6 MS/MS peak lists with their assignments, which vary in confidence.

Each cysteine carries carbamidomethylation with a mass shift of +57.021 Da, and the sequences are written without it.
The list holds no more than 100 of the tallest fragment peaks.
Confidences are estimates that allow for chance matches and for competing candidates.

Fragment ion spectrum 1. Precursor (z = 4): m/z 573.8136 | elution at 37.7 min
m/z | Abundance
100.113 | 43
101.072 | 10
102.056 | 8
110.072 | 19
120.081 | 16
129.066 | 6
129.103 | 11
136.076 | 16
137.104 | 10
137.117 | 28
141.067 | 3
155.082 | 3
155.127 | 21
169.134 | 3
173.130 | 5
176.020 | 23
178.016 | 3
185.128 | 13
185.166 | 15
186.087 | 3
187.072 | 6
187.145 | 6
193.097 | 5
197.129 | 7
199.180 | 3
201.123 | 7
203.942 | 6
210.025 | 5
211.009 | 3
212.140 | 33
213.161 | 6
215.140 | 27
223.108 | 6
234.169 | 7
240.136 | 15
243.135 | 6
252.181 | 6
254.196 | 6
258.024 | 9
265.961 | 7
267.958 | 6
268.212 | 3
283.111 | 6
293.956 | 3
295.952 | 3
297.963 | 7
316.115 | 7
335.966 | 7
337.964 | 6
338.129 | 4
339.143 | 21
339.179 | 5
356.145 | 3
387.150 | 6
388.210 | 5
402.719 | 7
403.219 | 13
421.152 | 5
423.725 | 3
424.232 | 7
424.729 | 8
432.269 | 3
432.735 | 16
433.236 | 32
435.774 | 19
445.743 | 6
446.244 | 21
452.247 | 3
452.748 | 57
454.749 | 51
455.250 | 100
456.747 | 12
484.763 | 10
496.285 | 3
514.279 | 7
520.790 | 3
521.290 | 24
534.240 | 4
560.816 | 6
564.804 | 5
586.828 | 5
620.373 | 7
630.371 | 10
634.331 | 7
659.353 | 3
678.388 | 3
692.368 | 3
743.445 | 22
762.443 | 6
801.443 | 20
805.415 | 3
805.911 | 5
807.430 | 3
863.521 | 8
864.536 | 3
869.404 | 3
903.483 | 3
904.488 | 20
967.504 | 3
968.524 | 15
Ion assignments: 155.127: y1 +K[+8.0142], 252.181: y2 +P, 630.371: y5 +PDR[+10.0083], 863.521: y7 +PK[+8.0142], 432.269: y7++, 560.816: y10++ +AGE, 634.331: y11++ +M[+15.9949], 805.415: y14++ +DIN, 213.161: b2 +VL, 137.117: y1-H2O, 234.169: y2-H2O, 903.483: y16-H2O++, 967.504: y17-H2O++, 452.247: b5-NH3, 185.166: a2, 101.072: Imm-Q, 102.056: Imm-E, 805.911: y14++ 13C
Match: VLAGQTLDINM[+15.9949]AGEPK[+8.0142]PDR[+10.0083]PK[+8.0142] (prob. 0.70)

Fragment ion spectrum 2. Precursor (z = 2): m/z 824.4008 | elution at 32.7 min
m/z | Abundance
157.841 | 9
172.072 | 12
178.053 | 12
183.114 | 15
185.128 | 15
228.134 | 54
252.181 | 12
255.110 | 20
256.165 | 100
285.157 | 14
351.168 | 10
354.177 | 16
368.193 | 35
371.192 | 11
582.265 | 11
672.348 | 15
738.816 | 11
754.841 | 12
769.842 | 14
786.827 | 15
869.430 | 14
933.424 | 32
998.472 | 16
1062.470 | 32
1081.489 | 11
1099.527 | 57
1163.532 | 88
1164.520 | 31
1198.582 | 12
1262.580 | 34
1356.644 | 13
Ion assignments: 185.128: y1 +R[+10.0083], 256.165: y2 +A, 371.192: y3 +D, 672.348: y6 +SLT, 933.424: y8 +NM[+15.9949], 1062.470: y9 +E, 1163.532: y10 +T, 582.265: y10++, 1262.580: y11 +V, 228.134: b2 +IN, 285.157: b3 +G, 869.430: y8-CH4SO, 998.472: y9-CH4SO, 1099.527: y10-CH4SO, 368.193: b4-H2O, 172.072: internal NG
Match: INGTVTENM[+15.9949]SLTDAR[+10.0083] (prob. 0.99)

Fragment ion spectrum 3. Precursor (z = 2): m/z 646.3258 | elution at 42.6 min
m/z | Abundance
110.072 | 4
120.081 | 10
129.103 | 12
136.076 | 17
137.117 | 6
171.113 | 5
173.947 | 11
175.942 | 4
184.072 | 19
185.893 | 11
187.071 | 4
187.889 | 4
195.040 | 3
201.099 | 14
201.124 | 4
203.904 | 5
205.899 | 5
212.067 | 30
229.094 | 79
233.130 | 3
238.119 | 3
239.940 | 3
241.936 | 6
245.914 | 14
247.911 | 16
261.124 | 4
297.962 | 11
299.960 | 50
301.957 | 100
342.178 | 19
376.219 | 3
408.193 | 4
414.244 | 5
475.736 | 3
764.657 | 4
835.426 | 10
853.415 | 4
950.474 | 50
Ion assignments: 414.244: y4, 853.415: y7 +YFE, 950.474: y8 +P, 475.736: y8++, 229.094: b2 +NN, 342.178: b3 +I, 137.117: y1-H2O, 212.067: b2-NH3, 201.099: a2, 233.130: internal PY-CO, 261.124: internal PY, 408.193: internal PYF, 120.081: Imm-F, 136.076: Imm-Y
Match: NNIPYFETSAK[+8.0142] (prob. 0.75)

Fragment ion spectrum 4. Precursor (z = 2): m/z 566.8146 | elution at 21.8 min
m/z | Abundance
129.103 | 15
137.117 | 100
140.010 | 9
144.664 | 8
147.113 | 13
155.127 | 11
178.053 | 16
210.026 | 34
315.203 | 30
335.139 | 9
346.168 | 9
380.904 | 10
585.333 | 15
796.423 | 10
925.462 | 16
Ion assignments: 155.127: y1 +K[+8.0142], 796.423: y7, 925.462: y8 +E, 137.117: y1-H2O
Match: K[+8.0142]AEEAVNEVK[+8.0142] (prob. 0.90)

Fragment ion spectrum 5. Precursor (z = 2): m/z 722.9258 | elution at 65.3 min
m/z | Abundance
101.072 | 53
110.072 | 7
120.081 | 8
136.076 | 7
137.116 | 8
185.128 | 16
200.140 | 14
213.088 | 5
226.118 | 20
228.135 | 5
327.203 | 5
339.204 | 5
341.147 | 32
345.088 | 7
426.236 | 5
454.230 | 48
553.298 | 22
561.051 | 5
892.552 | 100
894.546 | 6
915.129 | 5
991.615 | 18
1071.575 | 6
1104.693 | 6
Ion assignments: 185.128: y1 +R[+10.0083], 327.203: y3 +AA, 892.552: y8, 991.615: y9 +V, 1104.693: y10 +L, 213.088: b2 +DP, 341.147: b3 +Q, 454.230: b4 +L, 553.298: b5 +V, 426.236: a4, 226.118: internal PQ, 339.204: internal PQL, 101.072: Imm-Q
Match: DPQLVPILIEAAR[+10.0083] (prob. 0.99)

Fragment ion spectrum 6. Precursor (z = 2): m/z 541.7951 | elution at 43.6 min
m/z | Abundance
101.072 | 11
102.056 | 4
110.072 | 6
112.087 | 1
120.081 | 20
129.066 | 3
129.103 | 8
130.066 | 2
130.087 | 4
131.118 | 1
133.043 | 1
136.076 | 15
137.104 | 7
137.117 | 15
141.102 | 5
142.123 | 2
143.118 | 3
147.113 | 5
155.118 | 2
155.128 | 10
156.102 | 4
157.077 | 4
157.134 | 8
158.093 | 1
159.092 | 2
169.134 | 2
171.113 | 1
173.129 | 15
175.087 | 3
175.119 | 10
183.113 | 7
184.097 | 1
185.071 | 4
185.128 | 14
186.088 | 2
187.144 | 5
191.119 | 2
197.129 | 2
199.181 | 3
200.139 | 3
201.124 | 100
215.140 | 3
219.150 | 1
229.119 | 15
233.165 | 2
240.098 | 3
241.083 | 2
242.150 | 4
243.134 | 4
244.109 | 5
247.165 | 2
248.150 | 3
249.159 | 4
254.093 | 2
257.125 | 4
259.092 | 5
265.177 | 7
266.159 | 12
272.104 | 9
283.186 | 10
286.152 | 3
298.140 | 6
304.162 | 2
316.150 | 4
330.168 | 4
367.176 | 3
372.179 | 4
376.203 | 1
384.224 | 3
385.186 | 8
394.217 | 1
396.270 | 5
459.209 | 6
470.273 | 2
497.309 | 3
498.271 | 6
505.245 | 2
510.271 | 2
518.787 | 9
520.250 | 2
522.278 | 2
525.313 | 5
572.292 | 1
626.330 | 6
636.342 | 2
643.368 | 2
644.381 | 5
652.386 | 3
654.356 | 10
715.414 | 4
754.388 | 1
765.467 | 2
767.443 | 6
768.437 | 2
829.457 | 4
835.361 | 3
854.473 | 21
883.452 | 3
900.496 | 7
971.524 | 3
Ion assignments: 155.128: y1 +K[+8.0142], 283.186: y2 +Q, 396.270: y3 +I, 525.313: y4 +E, 654.356: y5 +E, 767.443: y6 +L, 384.224: y6++, 854.473: y7 +S, 229.119: b2 +DL, 316.150: b3 +S, 137.117: y1-H2O, 265.177: y2-H2O, 266.159: y2-NH3, 636.342: y5-H2O, 298.140: b3-H2O, 201.124: a2, 330.168: internal SLE, 372.179: internal LEE, 459.209: internal SLEE, 101.072: Imm-Q, 102.056: Imm-E
Match: DLSLEEIQK[+8.0142] (prob. 0.99)

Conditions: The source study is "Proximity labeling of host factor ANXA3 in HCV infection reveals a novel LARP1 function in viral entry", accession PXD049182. The sample: organism: Homo sapiens; hepatitis C virus; strain: Huh7.5; material: cell lysate streptavidin pull-down; extract: biotinylated proteins, streptavidin enrichment, in-gel trypsin digest. Proteins were proteolysed with trypsin. The instrument was Q Exactive, and the fragmentation method was HCD.